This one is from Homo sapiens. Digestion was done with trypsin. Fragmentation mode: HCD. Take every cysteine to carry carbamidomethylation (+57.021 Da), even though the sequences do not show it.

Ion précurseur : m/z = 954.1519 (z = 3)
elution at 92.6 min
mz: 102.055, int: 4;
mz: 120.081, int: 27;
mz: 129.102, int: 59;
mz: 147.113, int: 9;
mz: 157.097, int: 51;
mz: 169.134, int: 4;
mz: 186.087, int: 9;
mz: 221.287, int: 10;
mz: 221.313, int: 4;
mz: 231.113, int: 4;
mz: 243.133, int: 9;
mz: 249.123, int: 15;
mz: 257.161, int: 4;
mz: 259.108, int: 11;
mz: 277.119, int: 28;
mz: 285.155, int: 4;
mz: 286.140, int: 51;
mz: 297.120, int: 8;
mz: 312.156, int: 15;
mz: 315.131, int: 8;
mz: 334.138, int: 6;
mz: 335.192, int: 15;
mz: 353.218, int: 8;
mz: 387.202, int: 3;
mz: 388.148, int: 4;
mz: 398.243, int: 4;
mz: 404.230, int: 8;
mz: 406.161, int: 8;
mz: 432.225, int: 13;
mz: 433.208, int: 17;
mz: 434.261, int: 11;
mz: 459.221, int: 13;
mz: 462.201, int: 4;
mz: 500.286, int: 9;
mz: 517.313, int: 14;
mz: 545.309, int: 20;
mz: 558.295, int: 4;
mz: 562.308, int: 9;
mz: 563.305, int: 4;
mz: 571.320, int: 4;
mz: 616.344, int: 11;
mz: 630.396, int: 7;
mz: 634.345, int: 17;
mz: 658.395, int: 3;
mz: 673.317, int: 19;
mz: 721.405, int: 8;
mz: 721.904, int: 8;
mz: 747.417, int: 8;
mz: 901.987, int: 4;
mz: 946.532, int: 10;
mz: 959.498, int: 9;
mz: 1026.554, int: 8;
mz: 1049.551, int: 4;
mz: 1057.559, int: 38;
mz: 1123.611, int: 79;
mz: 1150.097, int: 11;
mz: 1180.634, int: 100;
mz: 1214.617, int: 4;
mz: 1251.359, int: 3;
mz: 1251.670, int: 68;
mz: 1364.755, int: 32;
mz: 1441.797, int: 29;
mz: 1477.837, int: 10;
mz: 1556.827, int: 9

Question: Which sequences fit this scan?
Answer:
1. [Carbamyl]-IEFEGQPVDFVDPNKQNLIAEVSTK | 0.99

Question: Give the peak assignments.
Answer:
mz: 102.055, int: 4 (immonium E);
mz: 120.081, int: 27 (immonium F);
mz: 129.102, int: 59 (a1);
mz: 147.113, int: 9 (y1);
mz: 157.097, int: 51 (b1);
mz: 169.134, int: 4 (?);
mz: 186.087, int: 9 (?);
mz: 221.287, int: 10 (?);
mz: 221.313, int: 4 (?);
mz: 231.113, int: 4 (?);
mz: 243.133, int: 9 (?);
mz: 249.123, int: 15 (?);
mz: 257.161, int: 4 (?);
mz: 259.108, int: 11 (?);
mz: 277.119, int: 28 (?);
mz: 285.155, int: 4 (?);
mz: 286.140, int: 51 (b2);
mz: 297.120, int: 8 (internal EGQ-H2O);
mz: 312.156, int: 15 (internal PVD);
mz: 315.131, int: 8 (internal EGQ);
mz: 334.138, int: 6 (internal FEG);
mz: 335.192, int: 15 (y3);
mz: 353.218, int: 8 (?);
mz: 387.202, int: 3 (?);
mz: 388.148, int: 4 (internal EFE-H2O);
mz: 398.243, int: 4 (?);
mz: 404.230, int: 8 (?);
mz: 406.161, int: 8 (internal EFE);
mz: 432.225, int: 13 (?);
mz: 433.208, int: 17 (b3);
mz: 434.261, int: 11 (y4);
mz: 459.221, int: 13 (internal PVDF);
mz: 462.201, int: 4 (internal FEGQ);
mz: 500.286, int: 9 (?);
mz: 517.313, int: 14 (?);
mz: 545.309, int: 20 (?);
mz: 558.295, int: 4 (internal PVDFV);
mz: 562.308, int: 9 (?);
mz: 563.305, int: 4 (y5);
mz: 571.320, int: 4 (?);
mz: 616.344, int: 11 (?);
mz: 630.396, int: 7 (?);
mz: 634.345, int: 17 (y6);
mz: 658.395, int: 3 (?);
mz: 673.317, int: 19 (internal PVDFVD);
mz: 721.405, int: 8 (y13^2);
mz: 721.904, int: 8 (y13^2 M+1);
mz: 747.417, int: 8 (?);
mz: 901.987, int: 4 (y16^2);
mz: 946.532, int: 10 (?);
mz: 959.498, int: 9 (y17^2);
mz: 1026.554, int: 8 (?);
mz: 1049.551, int: 4 (?);
mz: 1057.559, int: 38 (y19^2);
mz: 1123.611, int: 79 (?);
mz: 1150.097, int: 11 (y21^2);
mz: 1180.634, int: 100 (?);
mz: 1214.617, int: 4 (y22^2);
mz: 1251.359, int: 3 (?);
mz: 1251.670, int: 68 (?);
mz: 1364.755, int: 32 (?);
mz: 1441.797, int: 29 (y13);
mz: 1477.837, int: 10 (?);
mz: 1556.827, int: 9 (y14)

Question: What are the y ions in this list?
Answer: y1, y3, y4, y5, y6, y13, y14, y16, y17, y19, y21 and y22.

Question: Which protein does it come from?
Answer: Carbamoyl-phosphate synthase [ammonia], mitochondrial (CPS1, P31327), residues 183 to 207.

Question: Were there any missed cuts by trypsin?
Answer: 1, located after K15.

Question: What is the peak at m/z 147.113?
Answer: Identity of m/z 147.113: y1 - the last residue (K), charge 1+.